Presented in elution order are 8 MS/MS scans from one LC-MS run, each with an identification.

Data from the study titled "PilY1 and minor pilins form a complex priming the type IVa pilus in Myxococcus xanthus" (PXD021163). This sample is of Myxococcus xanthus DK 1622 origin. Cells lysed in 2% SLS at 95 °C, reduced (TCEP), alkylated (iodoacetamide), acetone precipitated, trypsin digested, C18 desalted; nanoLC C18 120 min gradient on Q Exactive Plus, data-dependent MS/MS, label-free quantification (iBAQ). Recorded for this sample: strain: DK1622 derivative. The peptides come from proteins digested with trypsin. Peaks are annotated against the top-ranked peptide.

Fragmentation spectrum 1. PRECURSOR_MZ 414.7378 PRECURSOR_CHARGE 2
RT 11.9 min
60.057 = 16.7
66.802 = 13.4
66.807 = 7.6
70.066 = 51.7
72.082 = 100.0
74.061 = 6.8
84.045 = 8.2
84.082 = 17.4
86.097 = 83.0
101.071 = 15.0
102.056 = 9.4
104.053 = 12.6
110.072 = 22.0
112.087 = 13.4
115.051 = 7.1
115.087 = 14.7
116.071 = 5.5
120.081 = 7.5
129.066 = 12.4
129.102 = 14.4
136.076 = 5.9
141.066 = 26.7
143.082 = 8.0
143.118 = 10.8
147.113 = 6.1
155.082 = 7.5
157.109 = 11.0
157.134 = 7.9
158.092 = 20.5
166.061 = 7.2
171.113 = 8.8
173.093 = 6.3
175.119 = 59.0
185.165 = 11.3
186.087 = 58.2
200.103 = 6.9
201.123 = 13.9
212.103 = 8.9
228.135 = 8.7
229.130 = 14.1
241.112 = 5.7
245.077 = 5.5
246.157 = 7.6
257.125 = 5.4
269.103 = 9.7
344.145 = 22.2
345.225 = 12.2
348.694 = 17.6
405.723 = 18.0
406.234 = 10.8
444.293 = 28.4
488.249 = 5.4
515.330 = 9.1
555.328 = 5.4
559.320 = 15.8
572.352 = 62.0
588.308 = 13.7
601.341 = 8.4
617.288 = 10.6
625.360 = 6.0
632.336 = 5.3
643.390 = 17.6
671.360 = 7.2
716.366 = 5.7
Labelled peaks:
y1: 175.119
y2: 246.157
y3: 345.225
y4: 444.293
y5: 515.330
y6: 572.352
y7: 643.390
b2: 115.051
b3: 186.087
b4: 257.125
y1-H2O: 157.109
y2-NH3: 229.130
y6-NH3: 555.328
a3: 158.092
internal GAA: 200.103
internal GAV: 228.135
immonium V: 72.082
immonium R-NH3: 112.087
Possible identities:
1. GGAAGAVVAR: 99%
From protein: UDP-N-acetylmuramoyl-tripeptide--D-alanyl-D-alanine ligase (murF, Q1D0S6)

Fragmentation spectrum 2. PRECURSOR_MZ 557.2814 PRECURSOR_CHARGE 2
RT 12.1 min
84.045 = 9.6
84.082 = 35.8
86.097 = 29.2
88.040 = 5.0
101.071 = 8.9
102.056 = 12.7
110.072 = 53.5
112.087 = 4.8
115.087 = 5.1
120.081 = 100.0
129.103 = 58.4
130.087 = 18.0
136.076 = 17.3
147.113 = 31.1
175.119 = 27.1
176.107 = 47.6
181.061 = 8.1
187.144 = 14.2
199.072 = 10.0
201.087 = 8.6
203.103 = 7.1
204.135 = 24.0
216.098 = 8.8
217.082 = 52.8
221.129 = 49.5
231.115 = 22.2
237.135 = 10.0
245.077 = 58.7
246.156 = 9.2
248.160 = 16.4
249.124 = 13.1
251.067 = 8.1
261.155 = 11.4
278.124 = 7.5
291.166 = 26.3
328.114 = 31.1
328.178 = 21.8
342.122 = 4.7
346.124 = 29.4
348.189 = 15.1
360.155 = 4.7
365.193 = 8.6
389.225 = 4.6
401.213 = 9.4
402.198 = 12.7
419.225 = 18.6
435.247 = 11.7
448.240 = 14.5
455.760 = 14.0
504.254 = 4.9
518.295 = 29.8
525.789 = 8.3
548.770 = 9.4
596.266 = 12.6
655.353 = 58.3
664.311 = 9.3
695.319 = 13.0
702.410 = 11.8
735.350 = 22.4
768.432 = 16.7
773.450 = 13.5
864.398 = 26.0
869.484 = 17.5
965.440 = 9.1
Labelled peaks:
y1: 147.113
y2: 204.135
y3: 291.166
y4: 419.225
y5: 518.295
y6: 655.353
y6++: 328.178
y7: 768.432
y8: 869.484
y8++: 435.247
b2: 245.077
b3: 346.124
b5: 596.266
y1-H2O: 129.103
y1-NH3: 130.087
y4-H2O: 401.213
y4-NH3: 402.198
b3-H2O: 328.114
a1: 88.040
a2: 217.082
p-NH3++: 548.770
internal QS: 216.098
internal HV: 237.135
internal HVQ: 365.193
immonium E-H2O: 84.045
immonium K-NH3: 84.082
immonium L/I: 86.097
immonium Q: 101.071
immonium E: 102.056
immonium H: 110.072
Possible identities:
1. DETIHVQSGK: 99%
From protein: Cupin domain protein (MXAN_3503, Q1D6M6)
Another precursor seems to contribute: M[+15.9949]GHAGAIISGGK, charge 2, m/z 557.79; its peaks: y3 261.155, b3 342.122, y4 348.189, y8 702.410, y9 773.450

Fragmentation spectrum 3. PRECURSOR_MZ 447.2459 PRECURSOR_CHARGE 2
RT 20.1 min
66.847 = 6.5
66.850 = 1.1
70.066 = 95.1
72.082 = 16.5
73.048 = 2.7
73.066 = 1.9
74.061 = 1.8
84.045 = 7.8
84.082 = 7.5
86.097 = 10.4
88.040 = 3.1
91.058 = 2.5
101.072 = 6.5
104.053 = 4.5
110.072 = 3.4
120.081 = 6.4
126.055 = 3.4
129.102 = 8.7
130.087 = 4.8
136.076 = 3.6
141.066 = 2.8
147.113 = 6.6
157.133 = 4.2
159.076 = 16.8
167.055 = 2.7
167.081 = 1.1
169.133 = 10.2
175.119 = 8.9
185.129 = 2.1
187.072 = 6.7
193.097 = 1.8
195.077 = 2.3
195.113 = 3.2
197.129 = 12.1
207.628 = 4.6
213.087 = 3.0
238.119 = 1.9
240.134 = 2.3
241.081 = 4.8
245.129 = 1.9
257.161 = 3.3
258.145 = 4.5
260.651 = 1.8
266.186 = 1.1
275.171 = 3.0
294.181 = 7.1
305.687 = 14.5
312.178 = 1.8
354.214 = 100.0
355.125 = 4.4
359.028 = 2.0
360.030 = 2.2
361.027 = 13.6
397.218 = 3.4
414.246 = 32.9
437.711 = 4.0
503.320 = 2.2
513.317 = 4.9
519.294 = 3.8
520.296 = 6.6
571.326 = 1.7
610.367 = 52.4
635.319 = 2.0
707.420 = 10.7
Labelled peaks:
y1: 175.119
y4: 414.246
y4++: 207.628
y5: 513.317
y5++: 257.161
y6: 610.367
y6++: 305.687
y7: 707.420
y7++: 354.214
b2: 187.072
y4-NH3: 397.218
a1: 88.040
a2: 159.076
internal PV-CO: 169.133
internal PP: 195.113
internal PV: 197.129
internal PAA: 240.134
internal PPV: 294.181
immonium P: 70.066
immonium V: 72.082
Possible identities:
1. DAPPVPAAR: 99%
From protein: Transcription termination factor Rho (rho, Q1D9H4)

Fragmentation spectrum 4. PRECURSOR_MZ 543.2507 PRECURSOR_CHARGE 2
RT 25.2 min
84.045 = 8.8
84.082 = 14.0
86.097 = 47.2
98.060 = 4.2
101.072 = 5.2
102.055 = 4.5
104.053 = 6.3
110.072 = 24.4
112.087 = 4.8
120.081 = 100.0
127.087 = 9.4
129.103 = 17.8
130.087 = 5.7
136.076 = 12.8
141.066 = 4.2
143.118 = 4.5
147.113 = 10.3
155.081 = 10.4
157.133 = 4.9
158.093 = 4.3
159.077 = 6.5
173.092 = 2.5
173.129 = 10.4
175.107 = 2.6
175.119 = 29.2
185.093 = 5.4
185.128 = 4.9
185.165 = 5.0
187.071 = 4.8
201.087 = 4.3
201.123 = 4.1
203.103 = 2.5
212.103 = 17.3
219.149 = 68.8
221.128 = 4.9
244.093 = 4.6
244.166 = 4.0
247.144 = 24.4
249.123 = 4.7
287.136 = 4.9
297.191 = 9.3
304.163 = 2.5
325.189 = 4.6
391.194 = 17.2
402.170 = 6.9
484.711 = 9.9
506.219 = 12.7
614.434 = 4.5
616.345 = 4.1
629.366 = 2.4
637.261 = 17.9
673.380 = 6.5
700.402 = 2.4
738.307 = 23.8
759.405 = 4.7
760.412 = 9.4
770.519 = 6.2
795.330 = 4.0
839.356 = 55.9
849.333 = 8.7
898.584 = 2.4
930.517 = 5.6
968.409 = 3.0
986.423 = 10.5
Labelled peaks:
y1: 175.119
y2: 304.163
y3: 391.194
y4: 506.219
y5: 637.261
y6: 738.307
y7: 839.356
y8: 986.423
b2: 247.144
y1-NH3: 158.093
y2-NH3: 287.136
y8-H2O: 968.409
y8-H2O++: 484.711
a2: 219.149
internal TT-CO: 175.107
internal TT-H2O: 185.093
internal TT: 203.103
internal FT-CO: 221.128
internal FT: 249.123
immonium E-H2O: 84.045
immonium E: 102.055
immonium M: 104.053
immonium R-NH3: 112.087
immonium F: 120.081
Possible identities:
1. VFTTMDSER: 99%
From protein: Penicillin-binding protein 1A (MXAN_5911, Q1CZX5)

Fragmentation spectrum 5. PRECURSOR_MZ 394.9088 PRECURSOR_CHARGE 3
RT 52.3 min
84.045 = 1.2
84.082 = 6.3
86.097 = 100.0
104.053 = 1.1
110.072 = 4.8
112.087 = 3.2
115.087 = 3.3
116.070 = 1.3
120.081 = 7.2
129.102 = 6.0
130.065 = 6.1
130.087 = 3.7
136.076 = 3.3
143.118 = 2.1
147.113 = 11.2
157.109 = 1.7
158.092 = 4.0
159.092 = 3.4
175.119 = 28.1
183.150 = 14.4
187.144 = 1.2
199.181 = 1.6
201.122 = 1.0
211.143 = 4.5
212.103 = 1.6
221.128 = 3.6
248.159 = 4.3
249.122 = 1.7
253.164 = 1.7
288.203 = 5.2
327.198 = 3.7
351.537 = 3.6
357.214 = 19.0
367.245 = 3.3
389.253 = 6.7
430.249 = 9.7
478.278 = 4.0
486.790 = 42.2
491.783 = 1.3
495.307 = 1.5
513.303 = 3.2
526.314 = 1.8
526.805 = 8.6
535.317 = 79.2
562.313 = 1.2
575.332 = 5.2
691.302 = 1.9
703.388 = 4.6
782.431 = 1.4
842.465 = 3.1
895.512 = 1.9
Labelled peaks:
y1: 175.119
y2: 288.203
y3: 389.253
y4: 575.332
y5: 703.388
y6++: 430.249
y7++: 486.790
y8++: 535.317
y8+++: 357.214
b2: 211.143
b7: 895.512
y1-H2O: 157.109
y1-NH3: 158.092
y6-NH3: 842.465
y7-NH3++: 478.278
y8-H2O++: 526.314
y8-NH3++: 526.805
a2: 183.150
internal PLR: 367.245
internal PLRQ: 495.307
internal PLRQWT: 782.431
immonium Q-NH3: 84.045
immonium L/I: 86.097
immonium R-NH3: 112.087
immonium W: 159.092
Possible identities:
1. LPLRQWTLR: 99%
From protein: Leucine--tRNA ligase (leuS, Q1D544)

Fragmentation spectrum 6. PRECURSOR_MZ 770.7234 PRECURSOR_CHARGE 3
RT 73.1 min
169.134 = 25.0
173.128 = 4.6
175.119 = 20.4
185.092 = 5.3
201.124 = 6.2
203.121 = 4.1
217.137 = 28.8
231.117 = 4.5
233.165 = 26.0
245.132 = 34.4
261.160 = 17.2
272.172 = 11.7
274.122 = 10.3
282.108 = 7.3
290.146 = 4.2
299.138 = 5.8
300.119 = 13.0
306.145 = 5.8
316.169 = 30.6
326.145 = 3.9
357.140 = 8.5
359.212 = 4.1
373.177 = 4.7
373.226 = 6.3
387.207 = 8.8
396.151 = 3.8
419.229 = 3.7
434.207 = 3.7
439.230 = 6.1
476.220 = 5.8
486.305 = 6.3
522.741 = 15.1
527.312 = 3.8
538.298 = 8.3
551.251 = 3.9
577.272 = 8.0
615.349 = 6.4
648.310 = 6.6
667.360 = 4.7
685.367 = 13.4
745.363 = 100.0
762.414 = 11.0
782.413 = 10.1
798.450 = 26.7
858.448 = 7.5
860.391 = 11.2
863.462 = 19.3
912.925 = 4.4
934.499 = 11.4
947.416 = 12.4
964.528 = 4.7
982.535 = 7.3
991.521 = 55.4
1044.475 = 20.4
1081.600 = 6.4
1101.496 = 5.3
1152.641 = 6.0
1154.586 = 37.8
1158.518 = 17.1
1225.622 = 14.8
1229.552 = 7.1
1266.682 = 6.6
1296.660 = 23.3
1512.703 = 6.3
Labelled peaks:
y1: 175.119
y2: 290.146
y3: 476.220
y4: 577.272
y5: 648.310
y6: 745.363
y7: 860.391
y8: 947.416
y9: 1044.475
y9++: 522.741
y10: 1101.496
y10++: 551.251
y11: 1158.518
y12: 1229.552
y15: 1512.703
b2: 261.160
b6: 685.367
b7: 798.450
b9: 982.535
b10: 1081.600
b11: 1152.641
b13: 1266.682
b6-H2O: 667.360
b9-H2O: 964.528
b18-H2O++: 858.448
a2: 233.165
internal PS: 185.092
internal PSD-H2O: 282.108
internal PSD: 300.119
internal STH: 326.145
internal GPSD: 357.140
internal STHL: 439.230
Possible identities:
1. LFVSTHLPSVAGGPSDPATWDR: 99%
From protein: Aromatic amino acid hydroxylase, biopterin-dependent (MXAN_5127, Q1D242)

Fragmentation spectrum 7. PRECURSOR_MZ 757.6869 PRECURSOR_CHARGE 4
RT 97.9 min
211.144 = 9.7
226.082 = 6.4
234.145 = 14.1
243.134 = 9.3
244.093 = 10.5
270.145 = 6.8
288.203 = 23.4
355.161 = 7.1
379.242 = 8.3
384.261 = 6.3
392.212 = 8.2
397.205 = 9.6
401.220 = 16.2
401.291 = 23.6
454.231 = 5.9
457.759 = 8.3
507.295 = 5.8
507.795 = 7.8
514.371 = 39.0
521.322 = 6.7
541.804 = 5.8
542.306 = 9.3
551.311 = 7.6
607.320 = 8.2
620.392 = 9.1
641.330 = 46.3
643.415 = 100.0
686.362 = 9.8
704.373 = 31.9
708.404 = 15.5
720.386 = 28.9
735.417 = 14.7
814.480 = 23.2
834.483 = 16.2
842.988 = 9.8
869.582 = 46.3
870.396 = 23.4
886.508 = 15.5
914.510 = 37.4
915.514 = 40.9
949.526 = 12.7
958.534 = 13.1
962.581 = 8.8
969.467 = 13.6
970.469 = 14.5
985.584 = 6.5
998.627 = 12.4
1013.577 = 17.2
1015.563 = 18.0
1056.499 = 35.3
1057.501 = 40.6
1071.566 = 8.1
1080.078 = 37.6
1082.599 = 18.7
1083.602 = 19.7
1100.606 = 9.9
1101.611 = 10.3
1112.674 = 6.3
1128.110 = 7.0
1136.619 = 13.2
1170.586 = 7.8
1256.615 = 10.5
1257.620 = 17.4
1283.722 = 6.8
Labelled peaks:
y2: 288.203
y3: 401.291
y4: 514.371
y5: 643.415
y7: 869.582
y8: 998.627
y9: 1112.674
b4: 384.261
b5: 521.322
b6: 620.392
b7: 735.417
b8: 834.483
b9: 962.581
b13++: 708.404
b15++: 814.480
b16++: 842.988
b17++: 886.508
b19++: 958.534
b20++: 1015.563
b21++: 1080.078
b21+++: 720.386
b22++: 1136.619
b19-H2O++: 949.526
b21-NH3++: 1071.566
b22-NH3++: 1128.110
internal NE-H2O: 226.082
internal EL: 243.134
internal NE: 244.093
internal PEQ: 355.161
internal PEQV: 454.231
Possible identities:
1. KLAAHVDVKPEQVVLGSGSNELIELLIR: 99%
From protein: Histidinol-phosphate aminotransferase (hisC, Q1D556)
Another precursor seems to contribute: GRFELTPLVSLSVNDPFYSK, charge 3, m/z 757.07; its peaks: y2 234.145, y5 641.330, b6 704.373, y7 870.396, b8 914.510, y8 969.467, b9 1013.577, y9 1056.499, b10 1100.606, y11 1256.615

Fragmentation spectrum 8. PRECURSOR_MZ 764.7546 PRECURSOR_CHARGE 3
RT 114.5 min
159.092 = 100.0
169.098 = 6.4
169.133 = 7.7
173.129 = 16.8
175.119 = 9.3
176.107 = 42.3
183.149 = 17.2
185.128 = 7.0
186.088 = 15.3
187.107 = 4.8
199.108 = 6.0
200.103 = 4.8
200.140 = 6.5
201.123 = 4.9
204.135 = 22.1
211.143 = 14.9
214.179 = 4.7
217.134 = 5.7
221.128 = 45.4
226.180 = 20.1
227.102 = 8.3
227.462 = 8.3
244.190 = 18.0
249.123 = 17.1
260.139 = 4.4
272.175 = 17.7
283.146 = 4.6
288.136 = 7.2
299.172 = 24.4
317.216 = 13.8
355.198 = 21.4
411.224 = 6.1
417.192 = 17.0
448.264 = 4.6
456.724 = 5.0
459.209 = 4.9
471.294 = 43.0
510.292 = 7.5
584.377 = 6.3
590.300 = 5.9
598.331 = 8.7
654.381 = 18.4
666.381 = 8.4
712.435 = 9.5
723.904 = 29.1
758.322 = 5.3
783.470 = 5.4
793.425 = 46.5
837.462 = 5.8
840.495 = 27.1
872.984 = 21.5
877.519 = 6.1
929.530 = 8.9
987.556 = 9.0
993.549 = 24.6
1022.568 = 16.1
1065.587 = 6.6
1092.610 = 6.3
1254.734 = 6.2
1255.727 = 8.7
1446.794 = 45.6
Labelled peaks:
y2: 204.135
y3: 317.216
y4: 448.264
y7: 793.425
y9: 993.549
y10: 1092.610
y13: 1446.794
y13++: 723.904
y15++: 837.462
y16++: 872.984
y17++: 929.530
y18++: 1022.568
b2: 249.123
y2-NH3: 187.107
y12-H2O++: 666.381
b3-H2O: 417.192
a2: 221.128
internal SL-CO: 173.129
internal IP-CO: 183.149
internal LA: 185.128
internal AN: 186.088
internal PE-CO: 199.108
internal SL: 201.123
internal IP: 211.143
internal PE: 227.102
internal TW-CO: 260.139
internal TW: 288.136
internal LAN: 299.172
internal PEK: 355.198
internal PFTML: 590.300
internal PEKVSL: 654.381
immonium W: 159.092
Possible identities:
1. FTWLANIPEKVSLPFTMLGK: 99%
From protein: Oligopeptide transporter, OPT family (MXAN_2405, Q1D9P8)